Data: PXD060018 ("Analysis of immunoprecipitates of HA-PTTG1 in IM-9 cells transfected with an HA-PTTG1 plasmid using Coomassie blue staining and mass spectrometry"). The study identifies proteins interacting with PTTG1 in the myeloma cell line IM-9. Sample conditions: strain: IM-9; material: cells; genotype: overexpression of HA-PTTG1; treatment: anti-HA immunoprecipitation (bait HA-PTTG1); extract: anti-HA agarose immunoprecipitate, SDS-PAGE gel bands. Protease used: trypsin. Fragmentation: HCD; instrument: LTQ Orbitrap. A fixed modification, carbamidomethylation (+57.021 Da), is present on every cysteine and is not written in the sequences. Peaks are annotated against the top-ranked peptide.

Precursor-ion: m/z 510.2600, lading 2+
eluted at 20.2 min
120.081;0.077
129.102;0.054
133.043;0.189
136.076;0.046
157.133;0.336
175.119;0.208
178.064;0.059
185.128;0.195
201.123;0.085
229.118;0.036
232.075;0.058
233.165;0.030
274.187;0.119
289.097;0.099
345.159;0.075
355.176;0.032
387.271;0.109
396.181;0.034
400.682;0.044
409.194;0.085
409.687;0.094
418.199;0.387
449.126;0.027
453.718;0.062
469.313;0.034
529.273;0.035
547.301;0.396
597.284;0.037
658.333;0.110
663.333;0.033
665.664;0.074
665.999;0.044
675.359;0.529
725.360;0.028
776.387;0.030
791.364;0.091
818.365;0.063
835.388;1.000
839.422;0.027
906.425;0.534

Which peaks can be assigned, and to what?
133.04 (imm C(cam)); 157.13 (a2); 175.12 (y1); 185.13 (b2); 232.08 (AC internal); 274.19 (y2); 289.10 (CQ internal); 345.16 (b3); 387.27 (y3); 409.69 (y6-NH3^2); 418.20 (y6^2); 449.13 (CQC internal); 453.72 (y7^2); 547.30 (y4); 658.33 (y5-NH3); 675.36 (y5); 818.37 (y6-NH3); 835.39 (y6); 906.43 (y7)

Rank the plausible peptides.
LACQCLVR 99%

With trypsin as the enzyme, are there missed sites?
No missed sites.

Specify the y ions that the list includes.
y1, y2, y3, y4, y5, y6 and y7.

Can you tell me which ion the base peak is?
At m/z 835.388 the ion is y6, which denotes the last 6 residues (CQCLVR), charge 1+.